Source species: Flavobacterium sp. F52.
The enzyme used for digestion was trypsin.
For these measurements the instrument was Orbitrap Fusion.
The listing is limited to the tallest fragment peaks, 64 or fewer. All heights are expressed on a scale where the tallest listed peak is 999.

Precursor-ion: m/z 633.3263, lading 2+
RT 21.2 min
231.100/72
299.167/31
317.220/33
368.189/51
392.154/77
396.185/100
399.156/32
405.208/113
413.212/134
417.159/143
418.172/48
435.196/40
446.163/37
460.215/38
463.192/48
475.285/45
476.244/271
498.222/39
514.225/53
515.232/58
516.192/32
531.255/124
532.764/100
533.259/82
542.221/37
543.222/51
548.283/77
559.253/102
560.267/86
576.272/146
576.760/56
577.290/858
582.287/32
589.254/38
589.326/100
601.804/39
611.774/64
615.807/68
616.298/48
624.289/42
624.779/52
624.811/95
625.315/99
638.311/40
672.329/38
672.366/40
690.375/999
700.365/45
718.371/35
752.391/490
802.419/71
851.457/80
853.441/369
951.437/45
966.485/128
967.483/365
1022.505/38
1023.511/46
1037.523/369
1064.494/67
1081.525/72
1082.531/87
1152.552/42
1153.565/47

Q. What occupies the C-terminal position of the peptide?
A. Arginine [R].

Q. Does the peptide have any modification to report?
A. Negative.

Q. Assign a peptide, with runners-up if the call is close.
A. LANNYITATER (prob. 99%)

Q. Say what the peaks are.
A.
690.38: y6
577.29: y5
853.44: y7
967.48: y8
476.24: y4
576.27: b5
413.21: b4
405.21: y3
559.25: b5-NH3
396.19: b4-NH3
625.32: precursor-NH3²⁺ iso1
624.81: precursor-NH3²⁺
1082.53: y9 iso1
560.27: y5-NH3
392.15: internal NNY
548.28: a5
1081.53: y9
1064.49: y9-NH3
463.19: internal ANNY
1153.57: y10 iso1
1152.55: y10
672.37: y6-H2O
672.33: b6-NH3
299.17: b3
Likely interfering peptide: TEADVYNSALGK/2 at m/z 634.31, with b4 417.16, y5 475.29, y6 589.33, y7 752.39, y8 851.46, y9 966.49, y10 1037.52